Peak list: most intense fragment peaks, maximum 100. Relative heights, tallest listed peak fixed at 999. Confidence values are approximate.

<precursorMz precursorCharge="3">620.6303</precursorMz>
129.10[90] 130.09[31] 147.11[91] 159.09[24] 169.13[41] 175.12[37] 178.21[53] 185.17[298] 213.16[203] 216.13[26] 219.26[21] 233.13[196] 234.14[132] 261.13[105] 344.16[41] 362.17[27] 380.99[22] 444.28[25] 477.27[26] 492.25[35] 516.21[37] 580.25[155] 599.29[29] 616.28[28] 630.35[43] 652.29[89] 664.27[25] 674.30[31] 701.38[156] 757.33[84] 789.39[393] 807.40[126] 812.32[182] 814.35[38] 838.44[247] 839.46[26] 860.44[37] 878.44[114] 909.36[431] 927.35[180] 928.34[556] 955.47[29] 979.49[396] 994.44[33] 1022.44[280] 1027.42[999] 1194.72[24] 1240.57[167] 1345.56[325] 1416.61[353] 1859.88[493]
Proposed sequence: ERDDYTEIHADAPLSK, 0.99
PTMs: none; Chemical formula: C79H122N22O30; Monoisotopic mass: 1858.8697 Da; Mass error: -0.3 ppm; Share of listed intensity explained: 39%; Bond coverage: 8 of 15; Precursor neutral mass: 1858.869 Da; Stretches of unproven order: E1-E7, A10-D11
Matched peaks: 129.10 is y1-H2O, 130.09 is y1-NH3, 147.11 is y1, 216.13 is y2-H2O, 234.14 is y2, 444.28 is y4, 580.25 is b9 2+, 664.27 is b11-H2O 2+, 701.38 is y7, 757.33 is b13 2+, 838.44 is y8, 909.36 is b7, 994.44 is a8, 1022.44 is b8, 1345.56 is b11, 1416.61 is b12, 1859.88 is parent

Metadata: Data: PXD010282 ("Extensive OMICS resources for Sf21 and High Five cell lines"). Species in the dataset: Spodoptera frugiperda and Trichoplusia ni. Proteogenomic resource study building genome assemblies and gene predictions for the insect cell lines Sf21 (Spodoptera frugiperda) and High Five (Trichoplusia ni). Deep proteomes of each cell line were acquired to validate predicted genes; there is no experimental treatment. Protein cleavage by trypsin. Peaks come from MaxQuant's processed lists, in which most multiply charged fragments are given as 1+.